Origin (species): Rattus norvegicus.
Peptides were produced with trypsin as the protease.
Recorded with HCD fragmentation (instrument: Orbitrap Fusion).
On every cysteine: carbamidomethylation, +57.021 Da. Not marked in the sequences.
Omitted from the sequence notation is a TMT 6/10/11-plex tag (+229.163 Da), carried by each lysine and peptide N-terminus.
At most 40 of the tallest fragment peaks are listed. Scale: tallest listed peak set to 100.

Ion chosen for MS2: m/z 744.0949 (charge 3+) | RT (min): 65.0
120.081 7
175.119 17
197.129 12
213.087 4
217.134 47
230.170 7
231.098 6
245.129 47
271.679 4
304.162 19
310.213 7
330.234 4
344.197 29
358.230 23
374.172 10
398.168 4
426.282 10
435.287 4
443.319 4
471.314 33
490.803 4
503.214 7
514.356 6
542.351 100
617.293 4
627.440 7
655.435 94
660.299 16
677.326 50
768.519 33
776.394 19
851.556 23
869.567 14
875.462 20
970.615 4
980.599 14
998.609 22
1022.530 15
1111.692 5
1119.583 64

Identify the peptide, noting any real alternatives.
QLAILTELPFVVPFEER, 99%

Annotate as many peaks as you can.
  542.351 b3
  655.435 b4
  1119.583 y9
  677.326 y5
  245.129 internal PF
  217.134 internal PF-CO
  768.519 b5
  471.314 b2
  344.197 internal PFV
  358.230 b1
  851.556 b6-H2O
  998.609 b7
  875.462 y7
  776.394 y6
  304.162 y2
  175.119 y1
  660.299 y5-NH3
  1022.530 y8
  980.599 b7-H2O
  869.567 b6
  197.129 internal VP
  374.172 internal PFE
  503.214 internal PFEE
  120.081 imm(F)
  627.440 a4
  230.170 tag ion
  514.356 a3
  231.098 internal TE
  1111.692 b8
  443.319 a2
  330.234 a1
  213.087 internal TE-H2O
  970.615 a7

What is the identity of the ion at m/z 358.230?
The m/z 358.230 peak is b1, meaning the first residue (Q), charge 1+.

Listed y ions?
y1, y2, y5, y6, y7, y8 and y9.

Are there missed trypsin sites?
No missed cleavages.